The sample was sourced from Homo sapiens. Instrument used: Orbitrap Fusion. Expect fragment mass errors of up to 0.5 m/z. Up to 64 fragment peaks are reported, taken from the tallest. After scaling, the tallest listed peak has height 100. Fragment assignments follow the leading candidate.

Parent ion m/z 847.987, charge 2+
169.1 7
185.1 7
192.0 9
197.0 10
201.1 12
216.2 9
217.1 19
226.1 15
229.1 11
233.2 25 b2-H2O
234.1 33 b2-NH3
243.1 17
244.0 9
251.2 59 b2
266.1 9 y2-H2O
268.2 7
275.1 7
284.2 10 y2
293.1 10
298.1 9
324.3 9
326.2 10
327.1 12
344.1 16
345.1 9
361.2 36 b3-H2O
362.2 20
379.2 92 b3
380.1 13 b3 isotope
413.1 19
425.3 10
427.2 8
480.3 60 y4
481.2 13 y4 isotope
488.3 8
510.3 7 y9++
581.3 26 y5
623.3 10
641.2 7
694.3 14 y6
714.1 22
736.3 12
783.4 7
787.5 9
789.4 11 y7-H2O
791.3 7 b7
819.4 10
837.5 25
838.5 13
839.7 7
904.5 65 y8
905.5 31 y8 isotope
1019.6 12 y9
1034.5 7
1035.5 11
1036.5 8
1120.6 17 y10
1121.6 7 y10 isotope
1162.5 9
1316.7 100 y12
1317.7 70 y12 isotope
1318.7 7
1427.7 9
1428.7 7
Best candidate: NK[Label:13C(6)15N(2)]QPVTDPLLTPVEK[Label:13C(6)15N(2)], very high
Modified residues: a heavy SILAC label on K2 and a heavy SILAC label on K15 | Elemental formula: C63[13C]12H127N15[15N]4O24 | Monoisotopic mass: 1693.9585 Da | Bond coverage: 9 of 14 | Protein match: U3 small nucleolar RNA-associated protein 14 homolog A (UTP14A, Q9BVJ6) | Position in protein: 195-209 | Species: Homo sapiens | Precursor neutral mass: 1693.959 Da | Order not fixed by the main ion series: N1-K2, P4-V5, P8-L9, P12-V13, E14-K15